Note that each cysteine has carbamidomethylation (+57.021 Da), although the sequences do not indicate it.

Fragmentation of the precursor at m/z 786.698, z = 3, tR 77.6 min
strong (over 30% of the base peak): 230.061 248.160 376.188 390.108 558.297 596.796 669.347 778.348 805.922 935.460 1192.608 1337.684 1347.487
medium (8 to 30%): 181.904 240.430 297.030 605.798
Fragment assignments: 1337.684: y11, 669.347: y11^2, 805.922: y14^2, 935.460: y17^2, 390.108: b3
Interpretation: CNDVSGDSSVPVLHCNEVIEK, 60%
Observed mass: 2357.072 Da

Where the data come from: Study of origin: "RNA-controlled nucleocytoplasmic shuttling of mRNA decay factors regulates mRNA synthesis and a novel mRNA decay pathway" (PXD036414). Derived from Saccharomyces cerevisiae. The sample: treatment: anti-FLAG pull-down (bait Xrn1-FLAG); extract: SDS-PAGE in-gel tryptic digest. The digestion used trypsin. The fragmentation method was HCD, and the measurements were made on Q Exactive.